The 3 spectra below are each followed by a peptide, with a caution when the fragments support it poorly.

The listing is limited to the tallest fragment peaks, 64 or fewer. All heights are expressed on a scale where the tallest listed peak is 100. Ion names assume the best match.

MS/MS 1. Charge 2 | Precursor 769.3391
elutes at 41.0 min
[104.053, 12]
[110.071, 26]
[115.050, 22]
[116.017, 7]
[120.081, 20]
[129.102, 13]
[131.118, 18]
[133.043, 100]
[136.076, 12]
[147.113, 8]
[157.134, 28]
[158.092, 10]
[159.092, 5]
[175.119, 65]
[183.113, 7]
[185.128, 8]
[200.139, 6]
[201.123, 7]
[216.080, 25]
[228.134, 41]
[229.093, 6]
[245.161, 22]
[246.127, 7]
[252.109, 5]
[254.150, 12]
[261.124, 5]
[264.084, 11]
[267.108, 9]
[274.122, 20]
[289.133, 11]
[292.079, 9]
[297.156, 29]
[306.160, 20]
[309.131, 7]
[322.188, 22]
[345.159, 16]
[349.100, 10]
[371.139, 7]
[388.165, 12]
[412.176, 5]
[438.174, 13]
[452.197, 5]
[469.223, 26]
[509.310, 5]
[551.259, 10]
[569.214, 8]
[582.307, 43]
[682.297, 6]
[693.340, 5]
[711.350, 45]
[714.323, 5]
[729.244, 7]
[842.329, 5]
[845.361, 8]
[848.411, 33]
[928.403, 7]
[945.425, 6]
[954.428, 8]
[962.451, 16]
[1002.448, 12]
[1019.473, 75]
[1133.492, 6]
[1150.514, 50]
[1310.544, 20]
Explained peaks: [(175.119, "y1 +R"), (306.160, "y2 +M"), (469.223, "y3 +Y"), (582.307, "y4 +L"), (711.350, "y5 +E"), (848.411, "y6 +H"), (962.451, "y7 +N"), (1019.473, "y8 +G"), (1150.514, "y9 +M"), (1310.544, "y10 +C(cam)"), (115.050, "b1 +(carb)-A"), (228.134, "b2 +L"), (388.165, "b3 +C(cam)"), (158.092, "y1-17"), (289.133, "y2-17"), (452.197, "y3-17"), (693.340, "y5-18"), (945.425, "y7-17"), (1002.448, "y8-17"), (1133.492, "y9-17"), (200.139, "a2"), (246.127, "internal-LC(cam)-28"), (252.109, "internal-NH"), (264.084, "internal-C(cam)M-28"), (267.108, "internal-HE"), (274.122, "internal-LC(cam)"), (292.079, "internal-C(cam)M"), (309.131, "internal-GNH"), (349.100, "internal-C(cam)MG"), (438.174, "internal-GNHE"), (104.053, "imm(M)"), (110.071, "imm(H)"), (133.043, "imm(C(cam))"), (136.076, "imm(Y)")]
Plausible peptides:
1. (carb)-ALC(cam)MGNHELYMR (0.99)
Matched intensity: 69% | Bonds covered: 11 of 11 | Order not fixed by the main ion series: none

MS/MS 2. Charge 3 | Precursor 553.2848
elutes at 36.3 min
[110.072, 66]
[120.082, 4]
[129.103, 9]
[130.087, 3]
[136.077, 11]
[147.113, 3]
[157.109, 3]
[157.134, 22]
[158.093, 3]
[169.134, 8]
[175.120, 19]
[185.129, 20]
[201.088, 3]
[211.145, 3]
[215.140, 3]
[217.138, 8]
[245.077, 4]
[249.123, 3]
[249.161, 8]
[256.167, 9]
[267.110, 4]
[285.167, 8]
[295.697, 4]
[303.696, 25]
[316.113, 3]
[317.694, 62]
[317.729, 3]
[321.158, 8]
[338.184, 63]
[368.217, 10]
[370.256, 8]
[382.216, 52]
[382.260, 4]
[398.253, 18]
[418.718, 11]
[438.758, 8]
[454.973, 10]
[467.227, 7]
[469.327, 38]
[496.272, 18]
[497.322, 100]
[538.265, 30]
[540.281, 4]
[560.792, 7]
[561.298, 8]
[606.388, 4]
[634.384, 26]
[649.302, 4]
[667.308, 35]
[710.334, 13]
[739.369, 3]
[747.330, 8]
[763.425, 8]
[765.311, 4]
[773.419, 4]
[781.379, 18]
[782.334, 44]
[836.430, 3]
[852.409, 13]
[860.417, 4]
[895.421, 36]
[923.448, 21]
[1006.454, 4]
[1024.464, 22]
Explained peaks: [(175.120, "y1 +R"), (338.184, "y2 +Y"), (467.227, "y3 +E"), (538.265, "y4 +A"), (667.308, "y5 +E"), (782.334, "y6 +D"), (895.421, "y7 +L"), (1024.464, "y8 +E"), (285.167, "b2 +RQ"), (398.253, "b3 +L"), (497.322, "b4 +V"), (249.161, "b4^2"), (634.384, "b5 +H"), (317.694, "b5^2"), (763.425, "b6 +E"), (382.216, "b6^2"), (438.758, "b7^2 +L"), (496.272, "b8^2 +D"), (560.792, "b9^2 +E"), (157.109, "y1-18"), (158.093, "y1-17"), (321.158, "y2-17"), (649.302, "y5-18"), (765.311, "y6-17"), (1006.454, "y8-18"), (370.256, "a3"), (469.327, "a4"), (606.388, "a5"), (201.088, "internal-EA"), (245.077, "internal-DE"), (267.110, "internal-HE"), (316.113, "internal-DEA"), (110.072, "imm(H)"), (136.077, "imm(Y)"), (561.298, "b9^2 M+1")]
Plausible peptides:
1. RQLVHELDEAEYR (0.99)
Matched intensity: 75% | Bonds covered: 11 of 12 | Source protein: Proteasome activator complex subunit 1 (PSME1, Q06323) | Order not fixed by the main ion series: R1-Q2

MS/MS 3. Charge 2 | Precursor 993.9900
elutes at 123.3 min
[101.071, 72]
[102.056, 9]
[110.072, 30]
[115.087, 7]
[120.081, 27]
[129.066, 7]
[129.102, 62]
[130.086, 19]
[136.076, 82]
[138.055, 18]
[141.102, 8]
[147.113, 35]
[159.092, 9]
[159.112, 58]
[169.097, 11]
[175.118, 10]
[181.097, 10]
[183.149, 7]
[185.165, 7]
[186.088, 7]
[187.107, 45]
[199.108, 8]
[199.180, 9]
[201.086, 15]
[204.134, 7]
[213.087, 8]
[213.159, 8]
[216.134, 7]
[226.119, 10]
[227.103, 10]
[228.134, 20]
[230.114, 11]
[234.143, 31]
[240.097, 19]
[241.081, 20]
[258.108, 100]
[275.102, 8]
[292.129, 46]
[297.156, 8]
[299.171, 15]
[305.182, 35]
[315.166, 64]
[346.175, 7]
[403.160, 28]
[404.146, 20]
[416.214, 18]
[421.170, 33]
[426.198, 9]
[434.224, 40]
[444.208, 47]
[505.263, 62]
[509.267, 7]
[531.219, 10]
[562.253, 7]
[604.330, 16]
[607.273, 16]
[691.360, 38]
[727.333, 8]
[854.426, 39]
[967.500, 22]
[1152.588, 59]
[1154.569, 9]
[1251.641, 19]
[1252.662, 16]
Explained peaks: [(147.113, "y1 +K"), (234.143, "y2 +S"), (305.182, "y3 +A"), (434.224, "y4 +E"), (505.263, "y5 +A"), (604.330, "y6 +V"), (691.360, "y7 +S"), (854.426, "y8 +Y"), (967.500, "y9 +L"), (1152.588, "y11 +GQ"), (1251.641, "y12 +V"), (187.107, "b2 +SV"), (315.166, "b3 +Q"), (444.208, "b4 +E"), (607.273, "b5 +Y"), (129.102, "y1-18"), (130.086, "y1-17"), (216.134, "y2-18"), (416.214, "y4-18"), (169.097, "b2-18"), (297.156, "b3-18"), (426.198, "b4-18"), (159.112, "a2"), (186.088, "internal-GQ"), (201.086, "internal-AE"), (228.134, "internal-VQ"), (230.114, "internal-QE-28"), (240.097, "internal-QE-18"), (258.108, "internal-QE"), (292.129, "internal-YQ"), (299.171, "internal-GQL"), (403.160, "internal-QEY-18"), (421.170, "internal-QEY"), (101.071, "imm(Q)"), (102.056, "imm(E)"), (136.076, "imm(Y)")]
Plausible peptides:
1. SVQEYQVGQLYSVAEASK via the M+1 peak (0.45)
2. SVQEYQ(deam)VGQLYSVAEASK (0.45)
A deamidated peptide is hard to tell from a heavier isotope of the unmodified one.
Source protein: Phosphatidylinositol transfer protein beta isoform (PITPNB, P48739)

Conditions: Derived from Homo sapiens. The fragments were produced by HCD.